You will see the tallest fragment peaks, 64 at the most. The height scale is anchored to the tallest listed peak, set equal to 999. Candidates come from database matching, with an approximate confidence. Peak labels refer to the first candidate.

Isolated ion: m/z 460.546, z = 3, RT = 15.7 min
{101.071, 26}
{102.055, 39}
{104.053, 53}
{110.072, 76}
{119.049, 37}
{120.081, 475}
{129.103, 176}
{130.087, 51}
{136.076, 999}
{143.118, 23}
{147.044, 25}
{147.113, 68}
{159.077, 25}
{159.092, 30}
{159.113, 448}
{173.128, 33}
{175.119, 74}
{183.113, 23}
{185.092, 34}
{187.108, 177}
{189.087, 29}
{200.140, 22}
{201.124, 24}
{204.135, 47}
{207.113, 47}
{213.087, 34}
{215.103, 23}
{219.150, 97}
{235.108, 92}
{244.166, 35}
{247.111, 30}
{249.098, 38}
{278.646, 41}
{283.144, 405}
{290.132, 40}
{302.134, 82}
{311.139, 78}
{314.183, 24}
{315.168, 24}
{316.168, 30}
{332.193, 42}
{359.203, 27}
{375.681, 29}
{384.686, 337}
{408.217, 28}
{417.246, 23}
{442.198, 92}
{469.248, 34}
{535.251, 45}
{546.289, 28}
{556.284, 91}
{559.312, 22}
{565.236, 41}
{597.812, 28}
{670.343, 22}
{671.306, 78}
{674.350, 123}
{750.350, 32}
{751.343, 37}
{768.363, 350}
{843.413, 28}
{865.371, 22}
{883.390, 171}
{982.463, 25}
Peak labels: 147.113 is y1 +K, 204.135 is y2 +G, 332.193 is y3 +Q, 469.248 is y4 +H, 556.284 is y5 +S, 278.646 is y5 2+, 671.306 is y6 +D, 768.363 is y7 +P, 384.686 is y7 2+, 883.390 is y8 +D, 442.198 is y8 2+, 982.463 is y9 +V, 535.251 is y10 2+ +S, 311.139 is b2 +YF, 129.103 is y1-H2O, 130.087 is y1-NH3, 187.108 is y2-NH3, 314.183 is y3-H2O, 315.168 is y3-NH3, 750.350 is y7-H2O, 751.343 is y7-NH3, 375.681 is y7-H2O 2+, 283.144 is a2, 185.092 is internal DP-CO, 207.113 is internal FS-CO, 213.087 is internal DP, 215.103 is internal VD, 235.108 is internal FS, 302.134 is internal SVD, 565.236 is internal PDSHQ, 101.071 is Q immonium, 110.072 is H immonium, 120.081 is F immonium, 136.076 is Y immonium
Candidate: YFSVDPDSHQGK
ID confidence: confident, 99%
Modifications: none; Neutral mass: 1378.616 Da; Residues whose order the peaks leave open: Y1-F2

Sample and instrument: The sample comes from Homo sapiens. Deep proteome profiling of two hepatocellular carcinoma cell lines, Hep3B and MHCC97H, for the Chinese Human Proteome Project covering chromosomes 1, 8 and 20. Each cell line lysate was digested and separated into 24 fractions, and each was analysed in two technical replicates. Fragmentation technique: HCD.